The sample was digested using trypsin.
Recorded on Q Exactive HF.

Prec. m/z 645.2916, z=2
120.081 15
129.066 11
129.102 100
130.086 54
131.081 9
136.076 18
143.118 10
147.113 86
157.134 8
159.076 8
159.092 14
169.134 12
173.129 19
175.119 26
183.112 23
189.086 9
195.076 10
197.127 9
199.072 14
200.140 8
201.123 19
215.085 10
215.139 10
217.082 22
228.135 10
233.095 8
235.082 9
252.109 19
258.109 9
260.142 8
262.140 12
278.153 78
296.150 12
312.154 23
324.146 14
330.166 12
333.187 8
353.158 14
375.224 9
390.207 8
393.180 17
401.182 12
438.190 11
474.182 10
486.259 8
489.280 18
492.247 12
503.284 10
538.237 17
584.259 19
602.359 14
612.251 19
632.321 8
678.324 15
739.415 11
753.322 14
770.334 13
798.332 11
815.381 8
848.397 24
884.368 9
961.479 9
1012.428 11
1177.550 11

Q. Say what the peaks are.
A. 147.113 = y1+, 278.153 = y2+, 393.180 = y3+, 492.247 = y4+, 678.324 = y5+, 815.381 = y6+, 129.066 = b2+, 612.251 = b6+, 798.332 = b7+, 1012.428 = b9+, 129.102 = y1-H2O+, 130.086 = y1-NH3+, 260.142 = y2-H2O+, 584.259 = a6+, 770.334 = a7+, 353.158 = internal TNH, 401.182 = internal WVD, 438.190 = internal NHW, 538.237 = internal HWVD, 159.092 = imm. W

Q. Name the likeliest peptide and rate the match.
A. GAMTNHWVDMK (0.99)
Probable co-eluting peptide: ISELSEEQIDK [z=2] - 201.123 = b2+, 262.140 = y2+, 330.166 = b3+, 375.224 = y3+, 503.284 = y4+, 632.321 = y5+, 848.397 = y7+, 961.479 = y8+, 1177.550 = y10+